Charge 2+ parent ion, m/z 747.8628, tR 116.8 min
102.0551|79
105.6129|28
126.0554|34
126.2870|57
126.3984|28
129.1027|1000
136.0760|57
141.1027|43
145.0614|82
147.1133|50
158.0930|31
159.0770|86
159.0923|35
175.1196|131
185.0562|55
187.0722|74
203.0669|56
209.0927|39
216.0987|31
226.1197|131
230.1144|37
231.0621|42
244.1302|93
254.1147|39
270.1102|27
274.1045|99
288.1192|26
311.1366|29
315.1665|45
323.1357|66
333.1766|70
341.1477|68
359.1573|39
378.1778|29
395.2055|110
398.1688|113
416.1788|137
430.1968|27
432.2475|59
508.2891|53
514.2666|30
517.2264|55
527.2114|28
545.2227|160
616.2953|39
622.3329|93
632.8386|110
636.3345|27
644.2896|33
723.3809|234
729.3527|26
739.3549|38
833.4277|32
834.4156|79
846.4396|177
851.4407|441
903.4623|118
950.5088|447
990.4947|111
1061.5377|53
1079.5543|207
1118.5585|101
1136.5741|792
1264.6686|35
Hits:
* DDKGEVQTNLGYR (prob. 0.99)
PTMs: none | Monoisotopic mass: 1493.7110 Da | Explained intensity: 63% | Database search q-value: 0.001 | Observed mass: 1493.711 Da
What each peak is: imm(E) at 102.0551, imm(Y) at 136.0760, y1-NH3 at 158.0930, internal GE-CO at 159.0770, y1 at 175.1196, internal GE at 187.0722, a2 at 203.0669, internal TN at 216.0987, internal QT at 230.1144, b2 at 231.0621, internal DK at 244.1302, internal KGE at 315.1665, b3-H2O at 341.1477, b3 at 359.1573, y3-NH3 at 378.1778, y3 at 395.2055, b4-H2O at 398.1688, b4 at 416.1788, internal DKGE at 430.1968, y4 at 508.2891, a5 at 517.2264, b5-H2O at 527.2114, b5 at 545.2227, a6 at 616.2953, y5 at 622.3329, y11(2+) at 632.8386, b6 at 644.2896, y6 at 723.3809, precursor-NH3(2+) at 739.3549, y7-H2O at 833.4277, y7-NH3 at 834.4156, y7 at 851.4407, y8 at 950.5088, y9-H2O at 1061.5377, y9 at 1079.5543, y10-H2O at 1118.5585, y10 at 1136.5741, y11 at 1264.6686

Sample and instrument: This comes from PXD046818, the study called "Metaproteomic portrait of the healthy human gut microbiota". Digestion protease: trypsin. Fragment spectra were generated by HCD and measured on orbitrap.